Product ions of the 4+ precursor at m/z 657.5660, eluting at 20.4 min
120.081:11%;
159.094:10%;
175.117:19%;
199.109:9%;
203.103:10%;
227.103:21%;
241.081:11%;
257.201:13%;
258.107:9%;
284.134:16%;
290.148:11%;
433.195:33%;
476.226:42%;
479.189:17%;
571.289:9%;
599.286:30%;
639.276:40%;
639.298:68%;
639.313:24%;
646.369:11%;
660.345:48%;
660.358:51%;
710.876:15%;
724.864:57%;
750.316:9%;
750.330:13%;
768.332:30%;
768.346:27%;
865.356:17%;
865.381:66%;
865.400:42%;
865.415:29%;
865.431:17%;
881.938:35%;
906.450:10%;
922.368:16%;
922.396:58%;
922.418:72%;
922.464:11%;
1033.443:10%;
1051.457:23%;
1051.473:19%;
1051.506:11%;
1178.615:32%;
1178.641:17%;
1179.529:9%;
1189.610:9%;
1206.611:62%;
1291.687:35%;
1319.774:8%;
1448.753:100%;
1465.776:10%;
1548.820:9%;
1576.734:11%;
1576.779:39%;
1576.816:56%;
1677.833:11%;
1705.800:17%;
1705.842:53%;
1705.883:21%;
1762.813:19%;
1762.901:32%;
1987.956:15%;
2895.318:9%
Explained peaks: [(175.117, "y1"), (290.148, "y2"), (476.226, "y3"), (639.298, "y4"), (768.332, "y5"), (865.381, "y6"), (433.195, "y6(2+)"), (922.396, "y7"), (1051.457, "y8"), (1179.529, "y9"), (599.286, "b5"), (1206.611, "b10"), (660.345, "b11(2+)"), (1448.753, "b12"), (724.864, "b12(2+)"), (1576.779, "b13"), (1705.842, "b14"), (1762.813, "b15"), (881.938, "b15(2+)"), (750.316, "y5-H2O"), (1033.443, "y8-H2O"), (227.103, "b4-NH3(2+)"), (906.450, "b8-NH3"), (1189.610, "b10-NH3"), (571.289, "a5"), (1178.615, "a10"), (1677.833, "a14"), (258.107, "int(EQ)"), (479.189, "int(EYW)"), (159.094, "imm(W)")]
Ranking:
* SPREEPRAPWIEQEGPEYWDR	very strong, 99%
PTMs: none; Formula: C117H167N33O37; Explained intensity: 57%; Cleavages seen: 12 of 20; Protein's organism: Homo sapiens; Measured neutral mass: 2626.235 Da; Order taken from the database: S1-E5, P6-W10

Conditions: The sample is from Homo sapiens. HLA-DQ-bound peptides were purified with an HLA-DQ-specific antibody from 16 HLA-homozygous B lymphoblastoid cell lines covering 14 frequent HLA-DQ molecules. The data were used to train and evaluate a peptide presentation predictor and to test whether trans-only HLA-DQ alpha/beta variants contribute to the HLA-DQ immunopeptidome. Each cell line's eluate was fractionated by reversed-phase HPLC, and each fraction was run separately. Which protease was used? None; the peptides were measured undigested. Data were collected on TripleTOF 5600.